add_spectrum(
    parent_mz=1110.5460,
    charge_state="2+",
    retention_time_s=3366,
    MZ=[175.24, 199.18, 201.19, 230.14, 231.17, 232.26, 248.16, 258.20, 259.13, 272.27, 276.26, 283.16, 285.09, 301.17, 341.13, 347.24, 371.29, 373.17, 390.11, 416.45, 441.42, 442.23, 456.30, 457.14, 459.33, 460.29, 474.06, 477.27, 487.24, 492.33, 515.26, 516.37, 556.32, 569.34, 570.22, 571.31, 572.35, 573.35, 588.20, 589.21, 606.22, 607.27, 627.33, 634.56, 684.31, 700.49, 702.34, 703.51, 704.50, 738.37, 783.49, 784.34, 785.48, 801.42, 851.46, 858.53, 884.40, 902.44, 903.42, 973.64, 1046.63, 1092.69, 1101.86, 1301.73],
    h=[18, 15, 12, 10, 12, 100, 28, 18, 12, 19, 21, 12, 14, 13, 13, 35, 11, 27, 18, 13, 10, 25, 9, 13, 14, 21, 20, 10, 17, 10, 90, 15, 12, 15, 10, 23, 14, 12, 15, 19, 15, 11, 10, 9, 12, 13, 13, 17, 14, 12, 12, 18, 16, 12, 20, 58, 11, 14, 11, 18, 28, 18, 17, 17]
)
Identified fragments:
175.24	y1
232.26	y2
347.24	y3
515.26	y5
700.49	y7
801.42	y8
858.53	y9
973.64	y10
1301.73	y13
1046.63	y20²⁺
276.26	b2
390.11	b3
477.27	b4
606.22	b5
783.49	y8-H2O
258.20	b2-H2O
373.17	b3-NH3
459.33	b4-H2O
460.29	b4-NH3
589.21	b5-NH3
702.34	b6-NH3
902.44	b8-NH3
248.16	a2
1101.86	precursor-H2O²⁺
516.37	y5+i
Ranked matches:
1. QFNSEITVTNLDGTGKPAN[Deamidated]GR (0.99)
PTMs: deamidation on N19 | Elemental formula: C93H150N28O35 | Precursor error: -2.0 ppm | Share of listed intensity explained: 54% | Backbone bonds with an ion: 14 of 20 | Order taken from the database: I6-V8, T9-L11, G15-K16, P17-A18

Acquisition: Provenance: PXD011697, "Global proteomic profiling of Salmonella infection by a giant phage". Sample conditions: organism: Salmonella enterica serovar Typhimurium; material: cells; medium: M9CA medium with glucose. Proteolytic enzyme: trypsin. For these measurements the instrument was Orbitrap Fusion Lumos. Fragment tolerance: 0.5 m/z.